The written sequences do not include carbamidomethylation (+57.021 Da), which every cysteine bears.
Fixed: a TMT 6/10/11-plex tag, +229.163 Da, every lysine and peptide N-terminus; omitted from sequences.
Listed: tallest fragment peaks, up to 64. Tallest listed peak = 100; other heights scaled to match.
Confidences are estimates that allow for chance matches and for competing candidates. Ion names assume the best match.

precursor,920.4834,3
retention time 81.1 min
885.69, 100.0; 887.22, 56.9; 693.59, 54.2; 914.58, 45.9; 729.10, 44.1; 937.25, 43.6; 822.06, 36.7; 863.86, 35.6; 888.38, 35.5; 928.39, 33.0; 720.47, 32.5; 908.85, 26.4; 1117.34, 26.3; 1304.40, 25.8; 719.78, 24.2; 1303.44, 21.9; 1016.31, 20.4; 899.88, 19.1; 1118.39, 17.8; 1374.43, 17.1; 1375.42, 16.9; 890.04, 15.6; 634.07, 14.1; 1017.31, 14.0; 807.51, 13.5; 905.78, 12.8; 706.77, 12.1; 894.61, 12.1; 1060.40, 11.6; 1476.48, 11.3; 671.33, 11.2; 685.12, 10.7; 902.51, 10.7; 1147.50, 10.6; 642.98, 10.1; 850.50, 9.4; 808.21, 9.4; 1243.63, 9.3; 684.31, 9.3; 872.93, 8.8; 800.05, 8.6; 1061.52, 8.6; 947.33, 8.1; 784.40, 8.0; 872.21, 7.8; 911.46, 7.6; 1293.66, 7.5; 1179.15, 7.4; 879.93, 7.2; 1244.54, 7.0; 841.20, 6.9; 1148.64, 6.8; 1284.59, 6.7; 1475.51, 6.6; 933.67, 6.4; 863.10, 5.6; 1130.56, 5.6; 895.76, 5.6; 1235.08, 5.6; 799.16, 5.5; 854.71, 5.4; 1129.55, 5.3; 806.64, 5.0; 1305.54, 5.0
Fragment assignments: 887.22 = y7 | 1016.31 = y8 | 1117.34 = y9 | 1303.44 = y10 | 1374.43 = y11 | 1475.51 = y12 | 850.50 = y14++ | 784.40 = b5 | 947.33 = b6 | 1060.40 = b7 | 1147.50 = b8 | 1284.59 = b9 | 693.59 = b10++ | 729.10 = b11++ | 822.06 = b12++ | 872.21 = b13++ | 937.25 = b14++ | 1179.15 = b18++ | 1243.63 = b19++ | 841.20 = y14-H2O++ | 1130.56 = b8-NH3 | 684.31 = b10-H2O++ | 719.78 = b11-H2O++ | 863.86 = b13-H2O++ or b13-NH3++ | 928.39 = b14-H2O++ or b14-NH3++ | 914.58 = prec-H2O+++ | 888.38 = y7 13C | 1017.31 = y8 13C | 1061.52 = b7 13C | 1118.39 = y9 13C | 1148.64 = b8 13C | 1375.42 = y11 13C
Match: LLTQVYLSHTAWTEPCQVEVR (prob. 99%)
Chemical formula: C121[13C]4H196N31[15N]O36S | Matched intensity: 60% | Cleavages seen: 12 of 20 | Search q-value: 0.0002 | Taxon: Mus musculus | Precursor neutral mass: 2758.428 Da

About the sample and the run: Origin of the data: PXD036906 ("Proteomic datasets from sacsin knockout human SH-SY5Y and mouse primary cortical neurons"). The sample was obtained from Mus musculus. Enzyme: trypsin. The fragmentation method was CID. Fragment m/z values are accurate only to about 0.5.